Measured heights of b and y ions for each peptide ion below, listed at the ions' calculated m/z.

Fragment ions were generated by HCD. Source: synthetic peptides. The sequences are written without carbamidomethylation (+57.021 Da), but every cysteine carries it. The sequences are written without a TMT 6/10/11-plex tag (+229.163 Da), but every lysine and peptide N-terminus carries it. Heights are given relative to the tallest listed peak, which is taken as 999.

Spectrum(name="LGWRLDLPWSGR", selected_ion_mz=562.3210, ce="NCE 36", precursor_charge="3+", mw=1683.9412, peakList=[(175.119, 140, "y1"), (232.140, 30, "y2"), (301.656, 90, "y5++"), (319.172, 60, "y3"), (343.254, 50, "b1"), (371.732, 150, "b4++"), (400.276, 60, "b2"), (428.274, 20, "b5++"), (485.787, 999, "b6++"), (505.252, 90, "y4"), (542.329, 170, "b7++"), (550.304, 10, "y9++"), (586.355, 80, "b3"), (590.856, 80, "b8++"), (602.305, 450, "y5"), (643.344, 10, "y10++"), (671.854, 70, "y11++"), (683.895, 80, "b9++"), (715.389, 500, "y6"), (727.411, 60, "b10++"), (755.922, 90, "b11++"), (830.416, 80, "y7"), (943.500, 80, "y8"), (970.567, 20, "b6")])

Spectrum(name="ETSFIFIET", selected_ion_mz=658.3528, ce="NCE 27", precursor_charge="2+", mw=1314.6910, peakList=[(120.066, 20, "y1"), (249.108, 50, "y2"), (362.192, 20, "y3"), (509.261, 10, "y4"), (547.292, 10, "b3"), (694.361, 210, "b4"), (807.445, 739, "b5"), (954.513, 999, "b6"), (1067.597, 330, "b7"), (1196.640, 20, "b8")])

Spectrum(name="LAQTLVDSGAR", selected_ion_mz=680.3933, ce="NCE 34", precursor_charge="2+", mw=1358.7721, peakList=[(175.119, 160, "y1"), (303.178, 20, "y3"), (343.254, 240, "b1"), (390.210, 999, "y4"), (414.291, 140, "b2"), (505.237, 30, "y5"), (542.350, 110, "b3"), (604.305, 30, "y6"), (643.398, 110, "b4"), (717.389, 40, "y7"), (756.482, 130, "b5"), (818.437, 60, "y8"), (855.550, 80, "b6"), (946.495, 50, "y9"), (970.577, 350, "b7"), (1017.532, 180, "y10"), (1057.609, 20, "b8"), (1114.631, 30, "b9"), (1185.668, 40, "b10")])

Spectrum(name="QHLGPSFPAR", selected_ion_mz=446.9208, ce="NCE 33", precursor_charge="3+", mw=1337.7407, peakList=[(120.081, 50, "F immonium"), (172.108, 20, "y3++"), (175.119, 200, "y1"), (246.156, 30, "y2"), (248.147, 350, "b2++"), (304.690, 90, "b3++"), (333.200, 290, "b4++"), (337.685, 240, "y6++"), (343.209, 230, "y3"), (358.229, 380, "b1"), (366.195, 20, "y7++"), (381.727, 20, "b5++"), (425.243, 40, "b6++"), (490.277, 170, "y4"), (491.267, 50, "y9++"), (495.288, 999, "b2"), (577.309, 270, "y5"), (608.372, 90, "b3"), (665.393, 90, "b4"), (674.362, 300, "y6"), (731.383, 490, "y7"), (844.468, 40, "y8")])

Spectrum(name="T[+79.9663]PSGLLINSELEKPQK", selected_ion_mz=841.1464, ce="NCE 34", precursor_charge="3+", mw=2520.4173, peakList=[(376.276, 350, "y1"), (411.184, 989, "b1"), (479.826, 340, "y4++"), (504.334, 50, "y2"), (544.347, 100, "y5++"), (600.889, 200, "y6++"), (601.387, 999, "y3"), (665.411, 50, "y7++"), (708.927, 140, "y8++"), (765.375, 60, "b5"), (765.948, 190, "y9++"), (822.490, 200, "y10++"), (878.459, 80, "b6"), (879.032, 150, "y11++"), (935.574, 30, "y12++"), (958.645, 130, "y4"), (961.026, 50, "b13++"), (964.085, 120, "y13++"), (991.543, 40, "b7"), (1007.601, 80, "y14++"), (1056.127, 729, "y15++"), (1087.688, 60, "y5"), (1200.772, 70, "y6"), (1416.846, 50, "y8"), (1530.889, 100, "y9"), (1643.973, 40, "y10")])

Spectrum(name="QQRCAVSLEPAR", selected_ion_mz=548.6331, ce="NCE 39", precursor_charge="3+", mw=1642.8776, peakList=[(175.119, 898, "y1"), (246.156, 25, "y2"), (321.698, 278, "b3++"), (343.209, 974, "y3"), (358.229, 152, "b1"), (401.713, 89, "b4++"), (437.232, 139, "b5++"), (472.251, 139, "y4"), (486.287, 114, "b2"), (486.766, 152, "b6++"), (530.282, 582, "b7++"), (579.806, 13, "y10++"), (585.336, 177, "y5"), (586.824, 379, "b8++"), (643.835, 63, "y11++"), (651.345, 999, "b9++"), (672.367, 493, "y6"), (699.872, 164, "b10++"), (735.390, 152, "b11++"), (771.436, 152, "y7"), (842.473, 114, "y8"), (972.525, 25, "b6"), (1002.504, 76, "y9"), (1059.557, 25, "b7"), (1172.641, 13, "b8"), (1301.683, 25, "b9")])

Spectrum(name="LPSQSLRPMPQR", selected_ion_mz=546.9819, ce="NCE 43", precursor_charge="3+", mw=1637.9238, peakList=[(175.119, 999, "y1"), (343.254, 869, "b1"), (400.230, 240, "y3"), (449.258, 40, "y7++"), (506.311, 220, "b7++"), (527.339, 190, "b3"), (531.271, 110, "y4"), (600.319, 60, "y10++"), (620.358, 120, "b9++"), (628.324, 779, "y5"), (648.846, 330, "y11++"), (655.398, 180, "b4"), (732.913, 90, "b11++"), (742.430, 260, "b5"), (855.514, 60, "b6")])

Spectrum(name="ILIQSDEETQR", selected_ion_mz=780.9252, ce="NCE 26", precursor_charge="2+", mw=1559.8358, peakList=[(175.119, 310, "y1"), (303.178, 50, "y2"), (343.254, 999, "b1"), (404.225, 330, "y3"), (456.338, 689, "b2"), (533.268, 230, "y4"), (569.422, 539, "b3"), (662.310, 869, "y5"), (697.481, 300, "b4"), (777.337, 70, "y6"), (784.513, 80, "b5"), (864.369, 220, "y7"), (899.540, 799, "b6"), (992.428, 440, "y8"), (1028.583, 260, "b7"), (1105.512, 440, "y9"), (1157.625, 330, "b8"), (1218.596, 849, "y10"), (1258.673, 90, "b9"), (1386.731, 160, "b10")])

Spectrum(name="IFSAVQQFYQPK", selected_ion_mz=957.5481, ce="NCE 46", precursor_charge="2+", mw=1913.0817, peakList=[(343.254, 929, "b1"), (376.276, 390, "y1"), (473.328, 999, "y2"), (490.323, 589, "b2"), (577.355, 969, "b3"), (601.387, 30, "y3"), (648.392, 979, "b4"), (747.460, 450, "b5"), (875.519, 240, "b6"), (911.519, 10, "y5"), (1003.577, 100, "b7"), (1150.646, 20, "b8")])